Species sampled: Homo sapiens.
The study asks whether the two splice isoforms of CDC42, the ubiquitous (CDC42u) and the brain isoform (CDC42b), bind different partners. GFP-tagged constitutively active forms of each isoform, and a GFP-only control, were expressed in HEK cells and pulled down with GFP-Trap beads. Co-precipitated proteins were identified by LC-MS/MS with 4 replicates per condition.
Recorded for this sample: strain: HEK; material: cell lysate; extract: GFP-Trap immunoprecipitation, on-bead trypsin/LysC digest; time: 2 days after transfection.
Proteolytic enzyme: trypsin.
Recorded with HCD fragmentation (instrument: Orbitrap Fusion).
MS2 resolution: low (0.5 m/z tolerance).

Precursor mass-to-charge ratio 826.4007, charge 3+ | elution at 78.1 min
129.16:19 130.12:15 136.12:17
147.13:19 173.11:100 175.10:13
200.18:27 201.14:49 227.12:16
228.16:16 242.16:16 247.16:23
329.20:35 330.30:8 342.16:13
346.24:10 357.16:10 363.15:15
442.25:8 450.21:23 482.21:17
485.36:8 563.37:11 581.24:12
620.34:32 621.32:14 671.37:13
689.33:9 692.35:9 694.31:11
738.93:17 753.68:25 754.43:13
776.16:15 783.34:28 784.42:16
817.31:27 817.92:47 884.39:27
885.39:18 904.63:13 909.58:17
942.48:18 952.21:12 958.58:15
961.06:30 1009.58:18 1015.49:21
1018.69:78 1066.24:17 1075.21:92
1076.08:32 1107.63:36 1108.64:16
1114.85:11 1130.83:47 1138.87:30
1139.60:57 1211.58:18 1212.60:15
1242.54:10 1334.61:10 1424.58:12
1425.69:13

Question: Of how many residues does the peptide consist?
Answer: 21 residues in total.

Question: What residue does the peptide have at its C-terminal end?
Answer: K (lysine).

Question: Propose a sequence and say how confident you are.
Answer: SIQLDLERYSEQMTYGISSEK - 0.99

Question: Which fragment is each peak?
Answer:
129.16,y1-H2O
136.12,imm(Y)
147.13,y1
173.11,a2
201.14,b2
329.20,b3
363.15,y3
442.25,b4
450.21,y4
563.37,y5
620.34,y6
621.32,y6 iso1
671.37,y12-H2O++
783.34,y7
784.42,y7 iso1
884.39,y8
885.39,y8 iso1
904.63,y15++
961.06,y16++
1009.58,y17-H2O++
1015.49,y9
1018.69,y17++
1075.21,y18++
1138.87,y19++
1334.61,b11

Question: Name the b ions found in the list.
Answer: b2, b3, b4 and b11.

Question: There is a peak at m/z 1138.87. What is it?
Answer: The peak at m/z 1138.87 is y19++: the last 19 residues (QLDLERYSEQMTYGISSEK), charge 2+.

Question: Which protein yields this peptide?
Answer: Inhibitor of nuclear factor kappa-B kinase subunit alpha (CHUK, O15111), residues 486 to 506.

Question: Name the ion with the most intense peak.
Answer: The peak at m/z 173.11 is a2: the first 2 residues (SI), charge 1+, minus CO.